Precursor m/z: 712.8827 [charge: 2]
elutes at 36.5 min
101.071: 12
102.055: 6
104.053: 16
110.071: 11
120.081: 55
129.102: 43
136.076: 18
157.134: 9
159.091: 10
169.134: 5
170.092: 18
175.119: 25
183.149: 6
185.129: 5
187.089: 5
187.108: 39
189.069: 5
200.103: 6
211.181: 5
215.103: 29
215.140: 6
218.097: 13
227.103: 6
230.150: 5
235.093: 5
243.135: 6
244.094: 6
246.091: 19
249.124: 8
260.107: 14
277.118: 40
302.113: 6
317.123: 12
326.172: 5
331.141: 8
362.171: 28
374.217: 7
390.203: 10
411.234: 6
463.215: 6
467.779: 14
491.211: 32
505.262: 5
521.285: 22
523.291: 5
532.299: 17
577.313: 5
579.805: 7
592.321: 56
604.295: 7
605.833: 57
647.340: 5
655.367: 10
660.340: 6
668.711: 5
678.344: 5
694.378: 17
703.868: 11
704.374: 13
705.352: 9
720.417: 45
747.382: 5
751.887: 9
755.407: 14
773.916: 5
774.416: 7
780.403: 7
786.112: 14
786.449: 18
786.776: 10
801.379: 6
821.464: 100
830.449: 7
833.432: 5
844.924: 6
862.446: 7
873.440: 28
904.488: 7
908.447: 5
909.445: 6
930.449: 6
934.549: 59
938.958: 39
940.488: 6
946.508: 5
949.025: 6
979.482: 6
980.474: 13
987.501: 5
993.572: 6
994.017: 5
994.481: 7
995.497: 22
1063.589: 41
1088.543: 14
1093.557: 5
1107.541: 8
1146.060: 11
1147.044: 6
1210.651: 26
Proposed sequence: DVFELTKAFAQR - 0.99
Chemical formula: C65H101N17O19 | Monoisotopic mass: 1423.7460 Da | Error: +3.4 ppm | Share of listed intensity explained: 56% | Cleavages seen: 10 of 11 | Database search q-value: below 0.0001 | Protein: Argininosuccinate lyase (argH, B2UQD9) | Position in protein: 423-434 | Organism: Akkermansia muciniphila | Precursor neutral mass: 1423.751 Da | Order not fixed by the main ion series: A10-Q11
Ion assignments: 821.464 y7, 934.549 y8, 605.833 y10²⁺, 592.321 y5, 120.081 F immonium, 720.417 y6, 1063.589 y9, 277.118 internal FE, 187.108 a2, 491.211 b4, 215.103 b2, 362.171 b3, 1210.651 y10, 175.119 y1, 521.285 y4, 532.299 y9²⁺, 467.779 y8²⁺, 704.374 prec-NH3²⁺, 101.071 Q immonium, 703.868 prec-H2O²⁺, 655.367 y11²⁺, 390.203 internal FEL, 705.352 b6, 249.124 internal FE-CO, 604.295 b5, 374.217 y3, 904.488 b8, 102.055 E immonium, 215.140 internal LT, 411.234 y7²⁺, 243.135 internal EL, 200.103 internal AQ, 833.432 b7, 523.291 y9-H2O²⁺, 230.150 internal TK

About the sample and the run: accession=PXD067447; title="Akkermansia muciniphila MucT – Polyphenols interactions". organism=Akkermansia muciniphila ATCC BAA-835. Protein digestion was performed with trypsin. The mass spectrometer used was Orbitrap Exploris 480, with HCD as the fragmentation method.